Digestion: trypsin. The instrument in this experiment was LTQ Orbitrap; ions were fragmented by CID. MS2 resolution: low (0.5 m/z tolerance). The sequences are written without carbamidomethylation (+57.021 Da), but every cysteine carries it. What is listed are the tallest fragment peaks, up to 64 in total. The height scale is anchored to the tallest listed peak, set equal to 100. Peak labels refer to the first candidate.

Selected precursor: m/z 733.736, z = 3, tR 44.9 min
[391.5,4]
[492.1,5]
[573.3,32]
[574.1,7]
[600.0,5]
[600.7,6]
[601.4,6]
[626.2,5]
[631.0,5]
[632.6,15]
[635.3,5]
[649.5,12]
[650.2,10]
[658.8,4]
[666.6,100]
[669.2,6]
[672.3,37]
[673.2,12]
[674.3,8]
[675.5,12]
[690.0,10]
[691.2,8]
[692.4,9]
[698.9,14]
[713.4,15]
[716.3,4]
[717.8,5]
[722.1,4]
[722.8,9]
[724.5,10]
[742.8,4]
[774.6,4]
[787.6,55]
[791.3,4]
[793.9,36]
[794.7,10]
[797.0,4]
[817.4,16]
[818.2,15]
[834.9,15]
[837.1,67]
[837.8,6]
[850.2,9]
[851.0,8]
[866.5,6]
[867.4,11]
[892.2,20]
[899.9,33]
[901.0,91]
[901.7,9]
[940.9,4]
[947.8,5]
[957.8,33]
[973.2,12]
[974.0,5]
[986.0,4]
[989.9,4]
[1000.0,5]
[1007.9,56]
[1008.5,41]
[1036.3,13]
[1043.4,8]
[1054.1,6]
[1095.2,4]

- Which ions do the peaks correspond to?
  573.3 → y9 2+
631.0 → y10 2+ +D
666.6 → y11 2+ +A
722.8 → y12 2+ +L
787.6 → y13 2+ +E
837.1 → y14 2+ +V
901.0 → y15 2+ +Q
957.8 → y16 2+ +L
1007.9 → y17 2+ +T
672.3 → y17 3+
834.9 → b15 2+
892.2 → b16 2+ or y15-H2O 2+

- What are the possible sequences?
  LATLQVELADLREESNELR 0.90

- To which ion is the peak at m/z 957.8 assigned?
  m/z 957.8 corresponds to y16 2+, i.e. the last 16 residues (LQVELADLREESNELR), charge 2+.

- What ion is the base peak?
  m/z: 666.6 | Ion: y11 2+ | Description: the last 11 residues (ADLREESNELR), charge 2+

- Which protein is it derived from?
  Chaperone protein ClpB (clpB, A0A2T5IAE4), residues 443 to 461.

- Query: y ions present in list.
  y9, y10, y11, y12, y13, y14, y15, y16 and y17.